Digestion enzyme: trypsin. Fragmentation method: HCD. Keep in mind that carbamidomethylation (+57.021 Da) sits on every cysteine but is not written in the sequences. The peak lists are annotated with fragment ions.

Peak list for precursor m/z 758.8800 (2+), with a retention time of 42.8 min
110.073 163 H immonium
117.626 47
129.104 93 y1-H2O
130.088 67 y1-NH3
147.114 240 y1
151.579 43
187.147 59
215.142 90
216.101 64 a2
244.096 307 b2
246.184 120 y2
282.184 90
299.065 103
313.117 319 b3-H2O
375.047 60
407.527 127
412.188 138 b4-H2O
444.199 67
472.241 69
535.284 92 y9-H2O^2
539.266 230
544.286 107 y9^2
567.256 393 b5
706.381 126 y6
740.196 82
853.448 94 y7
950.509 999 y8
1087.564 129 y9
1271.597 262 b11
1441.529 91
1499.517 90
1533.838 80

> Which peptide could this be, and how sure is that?
NESVHPFSPFEVK (99%)

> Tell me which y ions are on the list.
y1, y2, y6, y7, y8 and y9.

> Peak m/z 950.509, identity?
m/z 950.509: y8, the last 8 residues (PFSPFEVK), charge 1+.

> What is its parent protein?
Contactin-4 (CNTN4, Q8IWV2), residues 764 to 776.